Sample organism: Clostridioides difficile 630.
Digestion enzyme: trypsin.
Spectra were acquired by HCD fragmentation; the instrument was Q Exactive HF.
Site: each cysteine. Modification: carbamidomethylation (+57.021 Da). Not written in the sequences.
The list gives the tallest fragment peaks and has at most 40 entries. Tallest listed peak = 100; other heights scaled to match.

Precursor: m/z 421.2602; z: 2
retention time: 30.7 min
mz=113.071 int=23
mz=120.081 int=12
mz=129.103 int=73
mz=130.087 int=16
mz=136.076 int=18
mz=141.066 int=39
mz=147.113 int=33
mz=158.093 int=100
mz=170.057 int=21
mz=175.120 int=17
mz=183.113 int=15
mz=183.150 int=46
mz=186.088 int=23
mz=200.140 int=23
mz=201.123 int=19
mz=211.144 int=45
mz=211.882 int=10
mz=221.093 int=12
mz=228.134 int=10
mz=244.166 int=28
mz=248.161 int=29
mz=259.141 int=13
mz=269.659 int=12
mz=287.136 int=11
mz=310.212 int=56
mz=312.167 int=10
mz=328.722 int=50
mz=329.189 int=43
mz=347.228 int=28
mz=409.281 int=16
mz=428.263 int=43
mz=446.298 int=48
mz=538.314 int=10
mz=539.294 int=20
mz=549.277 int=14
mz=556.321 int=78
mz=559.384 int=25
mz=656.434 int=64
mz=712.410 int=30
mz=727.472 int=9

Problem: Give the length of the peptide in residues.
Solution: Residues: 8.

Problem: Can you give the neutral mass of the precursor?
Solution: That works out to 840.506 Da: (m/z − 1.00728) × 2.

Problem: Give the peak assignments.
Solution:
147.113 → y1+ +K
248.161 → y2+ +T
347.228 → y3+ +V
446.298 → y4+ +V
559.384 → y5+ +I
656.434 → y6+ +P
328.722 → y6++
727.472 → y7+ +A
186.088 → b2+ +NA
129.103 → y1-H2O+
130.087 → y1-NH3+
158.093 → a2+
310.212 → int PIV
409.281 → int PIVV

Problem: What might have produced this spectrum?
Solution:
1. NAPIVVTK, 99%

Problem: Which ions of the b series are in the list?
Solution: b2.